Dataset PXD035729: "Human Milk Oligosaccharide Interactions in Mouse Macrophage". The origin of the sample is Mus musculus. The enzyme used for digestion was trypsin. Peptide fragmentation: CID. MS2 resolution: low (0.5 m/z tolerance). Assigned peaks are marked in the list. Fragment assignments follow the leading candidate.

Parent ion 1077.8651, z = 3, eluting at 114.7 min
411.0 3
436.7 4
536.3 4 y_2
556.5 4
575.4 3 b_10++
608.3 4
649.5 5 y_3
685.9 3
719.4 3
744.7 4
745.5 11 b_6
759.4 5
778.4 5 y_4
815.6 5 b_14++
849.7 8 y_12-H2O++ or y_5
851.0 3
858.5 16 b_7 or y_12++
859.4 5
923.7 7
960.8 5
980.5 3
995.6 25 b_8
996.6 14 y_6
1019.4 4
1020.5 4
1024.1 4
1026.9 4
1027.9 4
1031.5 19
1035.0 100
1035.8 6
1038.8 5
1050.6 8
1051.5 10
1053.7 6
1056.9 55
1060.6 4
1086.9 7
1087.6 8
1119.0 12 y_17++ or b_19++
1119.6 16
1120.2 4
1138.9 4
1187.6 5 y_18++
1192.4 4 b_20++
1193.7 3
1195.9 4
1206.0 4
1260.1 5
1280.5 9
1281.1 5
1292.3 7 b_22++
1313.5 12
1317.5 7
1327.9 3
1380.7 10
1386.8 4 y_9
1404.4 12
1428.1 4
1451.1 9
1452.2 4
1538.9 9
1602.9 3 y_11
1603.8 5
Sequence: (+229.16)-SSAAQAIHPGYGFLSENM(+15.99)EFAELC(+57.02)K(+229.16)
Certainty: very high
Formula: C137[13C]8H221N33[15N]2O44S2
Precursor mass error: -1.5 ppm
Intensity explained: 24%
Cleavages seen: 11 of 24
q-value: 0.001
Source protein: Methylcrotonoyl-CoA carboxylase subunit alpha, mitochondrial (Mccc1, Q99MR8)
Protein positions: 115-139
Protein's organism: Mus musculus
Observed mass: 3230.573 Da
Residues the ladder does not order: S1-A6, P9-G10, Y11-L14, S15-E16, N17-E19, C24-K25